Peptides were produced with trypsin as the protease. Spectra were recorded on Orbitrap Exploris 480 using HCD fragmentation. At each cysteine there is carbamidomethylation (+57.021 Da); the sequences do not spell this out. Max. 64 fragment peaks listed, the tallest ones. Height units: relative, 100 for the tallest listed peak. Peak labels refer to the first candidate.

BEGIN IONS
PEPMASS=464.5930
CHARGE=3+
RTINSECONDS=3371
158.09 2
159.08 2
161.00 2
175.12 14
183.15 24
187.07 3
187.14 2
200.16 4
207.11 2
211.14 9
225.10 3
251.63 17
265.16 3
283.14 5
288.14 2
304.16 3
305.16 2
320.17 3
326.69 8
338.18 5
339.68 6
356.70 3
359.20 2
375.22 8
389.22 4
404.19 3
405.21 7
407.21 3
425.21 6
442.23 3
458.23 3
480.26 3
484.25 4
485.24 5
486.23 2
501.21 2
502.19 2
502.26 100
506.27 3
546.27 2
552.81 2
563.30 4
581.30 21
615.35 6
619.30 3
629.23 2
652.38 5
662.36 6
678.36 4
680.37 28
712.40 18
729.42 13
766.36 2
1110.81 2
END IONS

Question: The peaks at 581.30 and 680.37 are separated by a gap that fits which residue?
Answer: The gap amounts to 99.07; the matching residue is valine (V) at residue mass 99.07.

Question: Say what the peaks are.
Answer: {"158.09": "y1-NH3", "175.12": "y1", "183.15": "internal-PL-CO", "211.14": "internal-PL", "225.10": "internal-HS", "251.63": "y4++", "304.16": "y2", "320.17": "b3-H2O", "338.18": "b3", "356.70": "y6++", "389.22": "b8++", "405.21": "y3", "407.21": "b4-H2O", "425.21": "b4", "484.25": "y4-H2O", "485.24": "y4-NH3", "502.26": "y4", "506.27": "b5-H2O", "563.30": "b6-H2O", "581.30": "b6", "615.35": "y5", "652.38": "a7", "662.36": "b7-H2O", "680.37": "b7", "712.40": "y6"}

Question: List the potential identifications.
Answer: SLHSVGVPLPTER (99%)

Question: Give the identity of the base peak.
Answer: For m/z 502.26, the assignment is y4: the last 4 residues (PTER), charge 1+.